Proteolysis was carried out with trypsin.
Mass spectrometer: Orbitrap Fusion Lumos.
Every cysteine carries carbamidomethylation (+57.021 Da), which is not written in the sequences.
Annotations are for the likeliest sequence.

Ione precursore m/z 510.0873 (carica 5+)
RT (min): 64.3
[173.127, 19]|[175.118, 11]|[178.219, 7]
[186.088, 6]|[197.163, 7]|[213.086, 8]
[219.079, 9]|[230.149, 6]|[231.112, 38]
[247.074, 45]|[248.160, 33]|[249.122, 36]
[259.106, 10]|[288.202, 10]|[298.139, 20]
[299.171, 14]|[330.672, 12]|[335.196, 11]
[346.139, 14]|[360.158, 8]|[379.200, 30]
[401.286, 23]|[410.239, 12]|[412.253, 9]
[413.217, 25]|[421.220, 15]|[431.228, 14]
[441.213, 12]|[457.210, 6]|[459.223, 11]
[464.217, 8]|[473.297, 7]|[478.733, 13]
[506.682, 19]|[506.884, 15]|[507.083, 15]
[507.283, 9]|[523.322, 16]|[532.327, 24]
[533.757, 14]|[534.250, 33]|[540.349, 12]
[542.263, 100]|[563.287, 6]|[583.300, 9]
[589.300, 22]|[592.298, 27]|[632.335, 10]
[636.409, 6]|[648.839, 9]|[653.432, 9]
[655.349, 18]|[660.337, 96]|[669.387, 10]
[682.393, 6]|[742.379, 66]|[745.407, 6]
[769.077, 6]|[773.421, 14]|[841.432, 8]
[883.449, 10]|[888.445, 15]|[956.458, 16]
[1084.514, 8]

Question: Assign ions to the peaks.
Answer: 534.250 [y9-NH3²⁺] | 592.298 [y10²⁺] | 532.327 [y4] | 401.286 [y3] | 589.300 [y15³⁺] | 506.682 [parent-NH3⁵⁺] | 523.322 [b5-NH3] | 956.458 [y8] | 507.083 [parent-NH3⁵⁺ 2nd isotope] | 421.220 [y7²⁺] | 506.884 [parent-NH3⁵⁺ isotope] | 533.757 [y9-H2O²⁺] | 299.171 [internal IAN] | 478.733 [y8²⁺] | 540.349 [b5] | 410.239 [b4-NH3] | 175.118 [y1] | 335.196 [y5²⁺] | 883.449 [y15²⁺] | 669.387 [y5] | 288.202 [y2] | 507.283 [parent-NH3⁵⁺ 3rd isotope] | 653.432 [b6] | 648.839 [y11²⁺] | 412.253 [internal IANL] | 841.432 [y7] | 1084.514 [y9] | 636.409 [b6-NH3] | 745.407 [y19³⁺] | 769.077 [y20³⁺]

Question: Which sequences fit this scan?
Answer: KIANLLKPDKEIVQDGDHMIIR (confident)

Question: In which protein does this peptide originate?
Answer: Retinol-binding protein 1 (RBP1, P09455), residues 32 to 53.

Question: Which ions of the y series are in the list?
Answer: y1, y2, y3, y4, y5, y7, y8, y9, y10, y11, y15, y19 and y20.

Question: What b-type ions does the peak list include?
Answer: b5 and b6.